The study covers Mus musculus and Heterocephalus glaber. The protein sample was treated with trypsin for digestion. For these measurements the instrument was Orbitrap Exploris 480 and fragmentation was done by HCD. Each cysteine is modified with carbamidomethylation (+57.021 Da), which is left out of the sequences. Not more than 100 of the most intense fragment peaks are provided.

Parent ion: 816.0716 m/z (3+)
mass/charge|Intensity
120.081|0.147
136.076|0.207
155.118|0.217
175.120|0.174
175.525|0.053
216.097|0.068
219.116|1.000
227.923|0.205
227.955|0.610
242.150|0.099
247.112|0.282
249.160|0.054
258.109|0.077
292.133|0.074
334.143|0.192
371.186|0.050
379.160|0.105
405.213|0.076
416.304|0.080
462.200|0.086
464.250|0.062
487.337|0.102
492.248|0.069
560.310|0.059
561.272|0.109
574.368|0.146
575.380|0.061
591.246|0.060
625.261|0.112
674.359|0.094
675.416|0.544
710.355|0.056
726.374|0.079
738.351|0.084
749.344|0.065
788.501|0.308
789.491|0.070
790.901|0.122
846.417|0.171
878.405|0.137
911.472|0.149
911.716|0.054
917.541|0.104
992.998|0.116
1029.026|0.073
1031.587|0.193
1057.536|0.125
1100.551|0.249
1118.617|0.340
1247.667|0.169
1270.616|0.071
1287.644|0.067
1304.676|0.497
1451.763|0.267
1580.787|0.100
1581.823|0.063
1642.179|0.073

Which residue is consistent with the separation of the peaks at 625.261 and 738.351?
Between the peaks lies a gap of 113.090, matching leucine or isoleucine (L/I), for which the residue mass is 113.084.

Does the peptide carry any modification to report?
Yes. Modification entry: oxidation on M1.

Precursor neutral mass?
Neutral mass = 3 × (m/z − 1.00728) = 2445.193 Da.

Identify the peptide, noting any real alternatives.
M[Oxidation]VSGAYLQEFGESNEITSAIKR
Conf.: high

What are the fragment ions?
219.116: a2; 675.416: y6; 1304.676: y12; 1118.617: y10; 788.501: y7; 247.112: b2; 1451.763: y13; 1100.551: y20^2; 136.076: Imm-Y; 1031.587: y9; 334.143: b3; 175.120: y1; 846.417: y15-NH3^2; 1247.667: y11; 911.472: y16^2; 120.081: Imm-F; 574.368: y5; 790.901: y14^2; 992.998: y17^2; 625.261: b6; 379.160: int(SGAY); 917.541: y8; 487.337: y4; 1580.787: y14; 242.150: int(LQ); 462.200: b5; 738.351: b7; 416.304: y3; 726.374: y13^2; 258.109: int(QE); 405.213: int(YLQ); 216.097: int(SGA); 1287.644: y12-NH3; 710.355: a7

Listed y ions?
y1, y3, y4, y5, y6, y7, y8, y9, y10, y11, y12, y13, y14, y16, y17 and y20.

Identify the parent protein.
Methylmalonyl-CoA mutase, mitochondrial (Mut, G5BGH1, Heterocephalus glaber), residues 582 to 603.

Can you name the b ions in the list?
b2, b3, b5, b6 and b7.

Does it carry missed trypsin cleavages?
1, after K21.